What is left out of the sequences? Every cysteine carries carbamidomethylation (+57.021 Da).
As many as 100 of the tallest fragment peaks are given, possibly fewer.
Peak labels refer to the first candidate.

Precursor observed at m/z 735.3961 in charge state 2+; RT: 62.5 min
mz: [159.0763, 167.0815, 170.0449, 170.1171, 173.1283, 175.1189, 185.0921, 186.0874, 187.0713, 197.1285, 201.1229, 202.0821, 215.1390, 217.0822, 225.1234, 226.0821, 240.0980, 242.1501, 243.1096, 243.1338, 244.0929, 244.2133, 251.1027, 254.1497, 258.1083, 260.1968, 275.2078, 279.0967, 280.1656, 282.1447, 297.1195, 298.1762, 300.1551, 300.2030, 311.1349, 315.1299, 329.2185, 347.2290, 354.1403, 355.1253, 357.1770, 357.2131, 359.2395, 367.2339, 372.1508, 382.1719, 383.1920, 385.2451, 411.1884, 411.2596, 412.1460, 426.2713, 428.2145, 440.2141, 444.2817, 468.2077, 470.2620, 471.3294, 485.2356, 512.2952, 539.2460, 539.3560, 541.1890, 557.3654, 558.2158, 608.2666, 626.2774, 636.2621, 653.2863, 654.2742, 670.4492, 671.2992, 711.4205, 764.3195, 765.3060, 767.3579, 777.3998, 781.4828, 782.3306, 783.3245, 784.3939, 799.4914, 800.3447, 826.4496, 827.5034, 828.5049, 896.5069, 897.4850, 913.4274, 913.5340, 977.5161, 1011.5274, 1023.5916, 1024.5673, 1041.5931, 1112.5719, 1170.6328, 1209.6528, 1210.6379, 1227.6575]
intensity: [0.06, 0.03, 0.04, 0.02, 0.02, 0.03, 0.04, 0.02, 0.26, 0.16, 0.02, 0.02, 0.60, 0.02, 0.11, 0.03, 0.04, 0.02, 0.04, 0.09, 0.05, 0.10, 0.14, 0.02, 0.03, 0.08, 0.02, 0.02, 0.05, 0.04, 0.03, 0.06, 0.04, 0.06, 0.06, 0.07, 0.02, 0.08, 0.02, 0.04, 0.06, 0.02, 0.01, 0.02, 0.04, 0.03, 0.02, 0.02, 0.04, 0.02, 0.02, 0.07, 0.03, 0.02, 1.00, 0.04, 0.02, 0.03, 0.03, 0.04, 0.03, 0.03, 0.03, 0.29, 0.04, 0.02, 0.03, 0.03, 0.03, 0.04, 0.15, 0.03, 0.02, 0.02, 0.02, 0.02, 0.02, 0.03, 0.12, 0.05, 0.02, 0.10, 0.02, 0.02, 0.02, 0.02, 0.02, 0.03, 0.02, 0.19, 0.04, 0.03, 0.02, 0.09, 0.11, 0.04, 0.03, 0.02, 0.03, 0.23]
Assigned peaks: y2 (260.1968), y3 (347.2290), y4 (444.2817), y5 (557.3654), y6 (670.4492), y7 (799.4914), y8 (913.5340), y9 (1041.5931), y10 (1170.6328), y11 (1227.6575), b2 (243.1338), b3 (300.1551), b6 (671.2992), b7 (800.3447), b8 (913.4274), y3-H2O (329.2185), y4-H2O (426.2713), y5-H2O (539.3560), y7-H2O (781.4828), y8-NH3 (896.5069), y9-H2O (1023.5916), y9-NH3 (1024.5673), y9-H2O++ (512.2952), y11-H2O (1209.6528), y11-NH3 (1210.6379), b2-H2O (225.1234), b3-H2O (282.1447), b4-H2O (411.1884), b5-H2O (539.2460), b6-H2O (653.2863), b6-NH3 (654.2742), b7-H2O (782.3306), a2 (215.1390), internal GE-CO (159.0763), internal PS-H2O (167.0815), internal SL-CO (173.1283), internal PS (185.0921), internal GE (187.0713), internal SL (201.1229), internal NE-H2O (226.0821), internal EQ-H2O (240.0980), internal QN (243.1096), internal NE (244.0929), internal EQ (258.1083), internal LPS-H2O (280.1656), internal GEQ-H2O (297.1195), internal LPS (298.1762), internal GEQ (315.1299), internal EQN-H2O (354.1403), internal NEI (357.1770), internal EQN (372.1508), internal ILPS (411.2596), internal IGEQ (428.2145), internal NEIL (470.2620), internal QNEI (485.2356)
Sequence: EIGEQNEILPSLK 0.99
Error: +0.2 ppm; Matched intensity: 76%; Cleavages seen: 10 of 12; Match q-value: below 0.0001; Residues whose order the peaks leave open: E1-I2, L12-K13

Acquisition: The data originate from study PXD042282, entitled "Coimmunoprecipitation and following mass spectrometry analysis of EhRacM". The analysed material came from Entamoeba histolytica HM-1:IMSS. The sample: strain: HM-1:IMSS; material: trophozoites; genotype: HA-EhRacM overexpression; treatment: DSP crosslinking; medium: BIS medium; extract: anti-HA co-immunoprecipitation eluate. The peptides result from digestion with trypsin. Mass spectrometer used: Orbitrap Fusion Lumos.